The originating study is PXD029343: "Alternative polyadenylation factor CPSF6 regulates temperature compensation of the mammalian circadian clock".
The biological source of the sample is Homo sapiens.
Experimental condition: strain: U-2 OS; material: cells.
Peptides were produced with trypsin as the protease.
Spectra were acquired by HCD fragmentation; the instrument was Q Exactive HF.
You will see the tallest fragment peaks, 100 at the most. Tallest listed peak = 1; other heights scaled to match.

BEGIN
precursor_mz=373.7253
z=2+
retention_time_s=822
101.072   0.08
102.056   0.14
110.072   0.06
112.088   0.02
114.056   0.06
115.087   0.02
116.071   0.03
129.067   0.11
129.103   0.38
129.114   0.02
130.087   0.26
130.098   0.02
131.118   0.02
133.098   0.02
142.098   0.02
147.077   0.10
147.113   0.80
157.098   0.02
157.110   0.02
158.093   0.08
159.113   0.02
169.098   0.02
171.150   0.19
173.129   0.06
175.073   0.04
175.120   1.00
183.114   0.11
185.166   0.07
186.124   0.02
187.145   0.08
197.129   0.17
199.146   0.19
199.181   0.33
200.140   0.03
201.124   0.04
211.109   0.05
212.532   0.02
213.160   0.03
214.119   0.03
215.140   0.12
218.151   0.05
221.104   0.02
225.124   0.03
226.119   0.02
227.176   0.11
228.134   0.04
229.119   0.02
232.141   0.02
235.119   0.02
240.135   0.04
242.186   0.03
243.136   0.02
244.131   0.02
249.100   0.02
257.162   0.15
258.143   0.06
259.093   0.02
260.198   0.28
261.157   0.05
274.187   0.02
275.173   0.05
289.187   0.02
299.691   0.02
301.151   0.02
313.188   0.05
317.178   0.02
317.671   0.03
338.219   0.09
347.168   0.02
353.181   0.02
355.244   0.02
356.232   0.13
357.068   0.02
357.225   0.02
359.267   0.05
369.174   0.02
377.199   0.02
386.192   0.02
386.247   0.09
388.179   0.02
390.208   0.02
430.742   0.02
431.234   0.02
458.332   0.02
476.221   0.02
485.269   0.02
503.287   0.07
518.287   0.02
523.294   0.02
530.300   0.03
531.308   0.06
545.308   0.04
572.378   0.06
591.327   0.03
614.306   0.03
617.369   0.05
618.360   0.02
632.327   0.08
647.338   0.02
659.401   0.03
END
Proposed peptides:
* SSNVVIK (confidence 70%)
* SSNVVLK (confidence 30%)
I/L variants: identical fragment masses.
Neutral mass: 745.436 Da
Assignments (best match): {"y1": 147.113, "y2": 260.198, "y3": 359.267, "y4": 458.332, "y5": 572.378, "y6": 659.401, "b2": 175.073, "b4": 388.179, "y1-H2O": 129.103, "y1-NH3": 130.087, "y2-H2O": 242.186, "a2": 147.077, "internal SNV": 301.151, "internal NVV": 313.188}